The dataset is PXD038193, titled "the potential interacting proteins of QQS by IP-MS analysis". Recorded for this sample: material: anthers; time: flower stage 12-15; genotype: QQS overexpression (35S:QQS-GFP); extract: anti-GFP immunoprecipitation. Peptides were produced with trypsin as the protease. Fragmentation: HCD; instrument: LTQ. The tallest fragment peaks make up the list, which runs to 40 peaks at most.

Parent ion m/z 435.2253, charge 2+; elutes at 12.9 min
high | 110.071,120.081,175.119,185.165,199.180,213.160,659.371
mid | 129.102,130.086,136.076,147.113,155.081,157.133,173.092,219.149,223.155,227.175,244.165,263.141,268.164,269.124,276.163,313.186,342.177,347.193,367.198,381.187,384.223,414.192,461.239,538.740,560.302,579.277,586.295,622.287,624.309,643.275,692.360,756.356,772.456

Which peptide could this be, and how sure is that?
1) LLEM[+15.9949]GYK	strong, 95%

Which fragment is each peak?
129.102 → y1-18
130.086 → y1-17
136.076 → imm(Y)
147.113 → y1
199.180 → a2
227.175 → b2
367.198 → y3
579.277 → y5-64
643.275 → y5
692.360 → y6-64
756.356 → y6